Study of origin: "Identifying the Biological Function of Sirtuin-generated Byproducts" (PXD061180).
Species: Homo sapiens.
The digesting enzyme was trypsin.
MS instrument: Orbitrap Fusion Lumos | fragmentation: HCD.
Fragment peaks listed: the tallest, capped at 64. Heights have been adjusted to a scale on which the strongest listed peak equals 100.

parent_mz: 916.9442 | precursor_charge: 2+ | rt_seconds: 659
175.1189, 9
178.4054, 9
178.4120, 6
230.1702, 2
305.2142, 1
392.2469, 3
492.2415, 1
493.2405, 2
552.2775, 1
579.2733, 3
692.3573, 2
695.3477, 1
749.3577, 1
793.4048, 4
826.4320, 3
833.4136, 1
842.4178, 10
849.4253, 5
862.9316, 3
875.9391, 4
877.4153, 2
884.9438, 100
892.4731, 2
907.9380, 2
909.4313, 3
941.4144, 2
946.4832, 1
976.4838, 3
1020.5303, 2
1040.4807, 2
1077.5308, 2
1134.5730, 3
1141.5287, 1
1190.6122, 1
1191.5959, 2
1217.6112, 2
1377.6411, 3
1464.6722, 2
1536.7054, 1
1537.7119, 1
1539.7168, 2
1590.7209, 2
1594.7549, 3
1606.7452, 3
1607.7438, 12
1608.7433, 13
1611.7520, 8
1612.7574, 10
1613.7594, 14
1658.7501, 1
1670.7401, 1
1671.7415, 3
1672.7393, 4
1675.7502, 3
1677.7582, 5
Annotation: 175.1189: y1, 492.2415: y4, 579.2733: y5, 692.3573: y6, 793.4048: y7, 892.4731: y8, 1020.5303: y9, 1134.5730: y10, 392.2469: b1, 552.2775: b2, 941.4144: b5, 1040.4807: b6, 1141.5287: b7, 1217.6112: y11-64, 1377.6411: y12-64, 749.3577: b4-64, 877.4153: b5-64, 976.4838: b6-64, 1077.5308: b7-64, 1190.6122: b8-64, 884.9438: precursor-64(2+), 907.9380: precursor-18(2+), 305.2142: whole tag
Best hit: (tmtpro)-SC(cam)M(ox)NQVTISTTDR (90%)
PTMs: a TMTpro tag on the N-terminus, carbamidomethylation on C2 and oxidation on M3
Theoretical neutral mass: 1831.8729 Da
Matched intensity: 52%
Protein match: Serine/threonine-protein kinase Chk1 (CHEK1, O14757)
Residues: 407-419
Species: Homo sapiens